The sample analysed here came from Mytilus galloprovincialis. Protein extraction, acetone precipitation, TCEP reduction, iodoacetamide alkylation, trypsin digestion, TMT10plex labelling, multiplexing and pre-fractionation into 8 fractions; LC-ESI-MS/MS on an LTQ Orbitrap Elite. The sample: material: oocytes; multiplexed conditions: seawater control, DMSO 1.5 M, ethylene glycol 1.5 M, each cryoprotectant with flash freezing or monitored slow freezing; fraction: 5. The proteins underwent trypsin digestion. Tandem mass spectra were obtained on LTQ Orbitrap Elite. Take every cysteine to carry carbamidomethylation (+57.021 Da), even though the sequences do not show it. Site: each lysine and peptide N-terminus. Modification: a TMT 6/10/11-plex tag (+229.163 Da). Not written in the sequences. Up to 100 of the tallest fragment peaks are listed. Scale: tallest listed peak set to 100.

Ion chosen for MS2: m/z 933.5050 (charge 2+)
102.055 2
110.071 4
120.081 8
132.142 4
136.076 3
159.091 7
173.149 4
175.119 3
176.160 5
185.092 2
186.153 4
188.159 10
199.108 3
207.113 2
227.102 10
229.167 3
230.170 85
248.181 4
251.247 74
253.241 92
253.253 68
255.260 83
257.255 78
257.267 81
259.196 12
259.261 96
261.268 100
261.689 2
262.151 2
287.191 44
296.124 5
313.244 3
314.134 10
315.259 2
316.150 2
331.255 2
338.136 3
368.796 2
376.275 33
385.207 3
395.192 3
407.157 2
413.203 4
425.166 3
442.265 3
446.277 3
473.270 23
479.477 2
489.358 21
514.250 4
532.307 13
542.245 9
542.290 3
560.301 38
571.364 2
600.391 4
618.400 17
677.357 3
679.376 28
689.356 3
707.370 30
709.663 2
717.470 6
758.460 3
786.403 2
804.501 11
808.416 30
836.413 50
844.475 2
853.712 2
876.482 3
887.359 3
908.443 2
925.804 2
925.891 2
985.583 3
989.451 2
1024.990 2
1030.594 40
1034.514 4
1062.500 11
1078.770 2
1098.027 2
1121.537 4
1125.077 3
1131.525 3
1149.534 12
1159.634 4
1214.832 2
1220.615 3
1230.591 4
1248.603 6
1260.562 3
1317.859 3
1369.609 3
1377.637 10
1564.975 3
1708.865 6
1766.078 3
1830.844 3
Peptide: GWSFEPESVELK
P(correct): 0.99
PTMs: only the fixed ones; Formula: C81[13C]8H134N16[15N]2O25; Calculated mass: 1864.9977 Da; Mass error: -1.2 ppm; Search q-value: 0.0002; Source protein: Uncharacterized protein (MGAL_10B093466, A0A8B6BXC1); Protein's organism: Mytilus galloprovincialis; Precursor neutral mass: 1864.995 Da; Stretches of unproven order: P6-E7
Identified fragments: 376.275 y1 +K | 489.358 y2 +L | 618.400 y3 +E | 717.470 y4 +V | 804.501 y5 +S | 1030.594 y7 +PE | 1159.634 y8 +E | 287.191 b1 +G | 473.270 b2 +W | 560.301 b3 +S | 707.370 b4 +F | 836.413 b5 +E | 1062.500 b7 +PE | 1149.534 b8 +S | 1248.603 b9 +V | 1377.637 b10 +E | 600.391 y3-H2O | 542.290 b3-H2O | 689.356 b4-H2O | 1131.525 b8-H2O | 1230.591 b9-H2O | 259.196 a1 | 532.307 a3 | 679.376 a4 | 808.416 a5 | 1034.514 a7 | 1121.537 a8 | 1220.615 a9 | 296.124 internal PES-H2O | 314.134 internal PES | 316.150 internal ESV | 413.203 internal PESV | 542.245 internal PESVE | 102.055 E immonium | 120.081 F immonium | 159.091 W immonium | 230.170 cleaved tag